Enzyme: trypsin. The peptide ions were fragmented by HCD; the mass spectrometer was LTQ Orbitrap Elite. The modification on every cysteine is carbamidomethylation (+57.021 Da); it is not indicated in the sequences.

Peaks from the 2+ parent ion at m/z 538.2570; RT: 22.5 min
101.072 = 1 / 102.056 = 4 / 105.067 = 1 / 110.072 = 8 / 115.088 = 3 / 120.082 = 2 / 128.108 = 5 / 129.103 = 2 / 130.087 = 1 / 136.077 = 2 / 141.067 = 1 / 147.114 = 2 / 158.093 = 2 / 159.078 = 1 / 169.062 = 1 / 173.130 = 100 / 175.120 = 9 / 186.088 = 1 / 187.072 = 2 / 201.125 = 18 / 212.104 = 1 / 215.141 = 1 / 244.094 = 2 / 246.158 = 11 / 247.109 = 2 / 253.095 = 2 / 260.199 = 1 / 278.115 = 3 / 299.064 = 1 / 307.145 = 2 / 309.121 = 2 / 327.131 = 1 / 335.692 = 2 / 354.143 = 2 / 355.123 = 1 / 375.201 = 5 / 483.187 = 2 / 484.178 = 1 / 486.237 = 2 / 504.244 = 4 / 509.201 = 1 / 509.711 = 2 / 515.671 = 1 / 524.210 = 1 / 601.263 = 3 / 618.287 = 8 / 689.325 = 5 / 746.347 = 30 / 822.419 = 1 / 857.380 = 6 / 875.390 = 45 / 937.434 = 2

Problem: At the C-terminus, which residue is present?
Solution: R (arginine).

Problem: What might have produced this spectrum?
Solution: SIEGANEEAR
Posterior probability: 99%
Other possibilities: n/a

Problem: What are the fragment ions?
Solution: [(102.06, "Imm-E"), (158.09, "y1-NH3"), (159.08, "internal EG-CO"), (169.06, "internal EG-H2O"), (173.13, "a2"), (175.12, "y1"), (186.09, "internal AN"), (187.07, "internal EG"), (201.13, "b2"), (244.09, "internal NE"), (246.16, "y2"), (375.20, "y3"), (486.24, "y4-H2O"), (504.24, "y4"), (601.26, "y5-NH3"), (618.29, "y5"), (689.33, "y6"), (746.35, "y7"), (857.38, "y8-H2O"), (875.39, "y8")]

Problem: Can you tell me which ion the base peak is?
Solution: That's a2 at m/z 173.130, in other words the first 2 residues (SI), charge 1+, minus CO.

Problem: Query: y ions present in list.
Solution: y1, y2, y3, y4, y5, y6, y7 and y8.

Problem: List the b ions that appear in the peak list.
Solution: b2.

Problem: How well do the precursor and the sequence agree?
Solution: With a calculated m/z of 538.2544, the error comes to +4.9 ppm.